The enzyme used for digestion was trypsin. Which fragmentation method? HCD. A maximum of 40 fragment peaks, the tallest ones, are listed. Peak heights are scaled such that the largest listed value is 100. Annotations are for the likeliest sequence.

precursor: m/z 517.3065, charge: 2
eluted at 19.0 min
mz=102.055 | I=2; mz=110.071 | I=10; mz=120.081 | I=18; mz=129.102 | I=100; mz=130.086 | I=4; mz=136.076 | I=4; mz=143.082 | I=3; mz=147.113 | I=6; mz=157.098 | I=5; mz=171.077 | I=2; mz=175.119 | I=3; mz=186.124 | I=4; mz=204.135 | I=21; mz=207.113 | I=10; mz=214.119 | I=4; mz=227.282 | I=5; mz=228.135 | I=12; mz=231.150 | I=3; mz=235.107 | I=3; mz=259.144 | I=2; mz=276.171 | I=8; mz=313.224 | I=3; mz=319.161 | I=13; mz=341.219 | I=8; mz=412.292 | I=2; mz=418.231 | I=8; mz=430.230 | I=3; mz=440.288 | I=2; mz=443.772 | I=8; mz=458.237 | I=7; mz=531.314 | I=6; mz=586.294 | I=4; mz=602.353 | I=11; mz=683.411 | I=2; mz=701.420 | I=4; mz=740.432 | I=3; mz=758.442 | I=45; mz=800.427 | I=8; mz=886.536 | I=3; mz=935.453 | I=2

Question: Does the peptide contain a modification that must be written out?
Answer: None.

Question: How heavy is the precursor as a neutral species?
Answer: Evaluating 2 × (m/z − 1.00728) gives 1032.598 Da.

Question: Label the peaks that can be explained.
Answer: 147.113 -> y1 +K; 204.135 -> y2 +G; 319.161 -> y3 +D; 418.231 -> y4 +V; 531.314 -> y5 +L; 602.353 -> y6 +A; 701.420 -> y7 +V; 758.442 -> y8 +G; 886.536 -> y9 +K; 443.772 -> y9 2+; 276.171 -> b2 +FK; 129.102 -> y1-H2O; 130.086 -> y1-NH3; 186.124 -> y2-H2O; 683.411 -> y7-H2O; 740.432 -> y8-H2O; 259.144 -> b2-NH3; 157.098 -> GV internal; 228.135 -> GVA internal; 341.219 -> GVAL internal; 120.081 -> F immonium

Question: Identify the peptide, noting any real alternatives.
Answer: FKGVALVDGK (very strong)

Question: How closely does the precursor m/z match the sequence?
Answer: Referenced to the computed m/z of 517.3057, the error is +1.6 ppm.

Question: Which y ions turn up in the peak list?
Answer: y1, y2, y3, y4, y5, y6, y7, y8 and y9.

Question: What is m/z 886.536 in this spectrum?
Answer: That's y9 at m/z 886.536, in other words the last 9 residues (KGVALVDGK), charge 1+.

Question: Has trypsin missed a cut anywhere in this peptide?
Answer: 1, located after K2.